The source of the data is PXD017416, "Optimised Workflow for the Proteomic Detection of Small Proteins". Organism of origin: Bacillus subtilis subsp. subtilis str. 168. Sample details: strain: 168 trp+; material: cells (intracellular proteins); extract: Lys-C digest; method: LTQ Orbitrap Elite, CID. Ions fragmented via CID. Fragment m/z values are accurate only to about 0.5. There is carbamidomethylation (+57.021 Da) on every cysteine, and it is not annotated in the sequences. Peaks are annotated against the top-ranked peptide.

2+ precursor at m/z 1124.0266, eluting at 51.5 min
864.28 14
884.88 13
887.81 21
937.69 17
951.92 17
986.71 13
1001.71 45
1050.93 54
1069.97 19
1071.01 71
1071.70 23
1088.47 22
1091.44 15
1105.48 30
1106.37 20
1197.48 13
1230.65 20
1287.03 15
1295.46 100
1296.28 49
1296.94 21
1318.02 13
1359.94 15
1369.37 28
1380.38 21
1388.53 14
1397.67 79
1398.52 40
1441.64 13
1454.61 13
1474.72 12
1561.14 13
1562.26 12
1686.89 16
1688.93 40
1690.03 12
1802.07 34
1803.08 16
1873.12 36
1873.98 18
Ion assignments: 1686.89 [y15]; 887.81 [b7]; 1230.65 [b10 +EVD]; 1359.94 [b11 +E]; 1474.72 [b12 +D]; 1688.93 [b14 +DV]; 1802.07 [b15 +L]; 1873.12 [b16 +A]; 1001.71 [b17(2+) +E]; 1690.03 [b14 M+1]; 1803.08 [b15 M+1]; 1873.98 [b16 M+1]
Peptide candidates:
  WFVKPNDEVDEDDVLAEVQ: 0.99
Molecular formula: C100H147N23O36
Monoisotopic mass: 2246.0379 Da
Backbone bonds with an ion: 9 of 18
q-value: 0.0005
Protein: Dihydrolipoyllysine-residue acetyltransferase component of pyruvate dehydrogenase complex (pdhC, P21883)
Position in protein: 22-40
Species: Bacillus subtilis
Peptide ends: one end was not made by the enzyme
Residues the ladder does not order: W1-K4, P5-D7, E8-D10, D13-V14, V18-Q19